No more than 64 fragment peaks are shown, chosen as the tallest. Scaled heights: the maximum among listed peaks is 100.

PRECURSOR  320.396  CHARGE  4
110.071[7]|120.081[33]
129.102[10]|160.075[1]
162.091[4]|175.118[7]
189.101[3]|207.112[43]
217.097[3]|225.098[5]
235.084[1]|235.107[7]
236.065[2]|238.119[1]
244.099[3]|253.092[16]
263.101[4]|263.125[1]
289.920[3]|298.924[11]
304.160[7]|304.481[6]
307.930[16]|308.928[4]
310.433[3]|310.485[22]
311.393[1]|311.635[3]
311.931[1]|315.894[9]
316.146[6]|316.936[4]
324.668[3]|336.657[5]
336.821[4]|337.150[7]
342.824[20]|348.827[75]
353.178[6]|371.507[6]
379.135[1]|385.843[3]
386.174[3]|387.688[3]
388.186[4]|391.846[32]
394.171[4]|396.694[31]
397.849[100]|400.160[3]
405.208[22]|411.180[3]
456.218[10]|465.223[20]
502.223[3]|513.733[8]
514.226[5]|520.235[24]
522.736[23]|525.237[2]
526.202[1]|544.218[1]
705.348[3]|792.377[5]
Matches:
* SFDHSGKDTER (prob. 99%)
Calculated mass: 1277.5636 Da | From protein: 4'-phosphopantetheine phosphatase (PANK4, Q9NVE7) | Species: Homo sapiens | Stretches of unproven order: none
Assigned peaks:
* 175.12 = y1
* 304.16 = y2
* 405.21 = y3
* 520.24 = y4
* 324.67 = y5^2
* 705.35 = y6
* 353.18 = y6^2
* 792.38 = y7
* 396.69 = y7^2
* 465.22 = y8^2
* 310.49 = y8^3
* 522.74 = y9^2
* 348.83 = y9^3
* 397.85 = y10^3
* 235.11 = b2
* 244.10 = b4^2
* 502.22 = y4-H2O
* 387.69 = y7-H2O^2
* 456.22 = y8-H2O^2
* 513.73 = y9-H2O^2
* 514.23 = y9-NH3^2
* 217.10 = b2-H2O
* 544.22 = b10-NH3^2
* 207.11 = a2
* 315.89 = prec-H2O^4
* 225.10 = int(HS)
* 253.09 = int(DH)
* 263.10 = int(FD)
* 400.16 = int(FDH)
* 110.07 = immonium H
* 120.08 = immonium F
* 316.15 = prec-H2O^4 13C

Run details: Sample species: Homo sapiens. The digest was prepared with trypsin. Fragmentation used: HCD.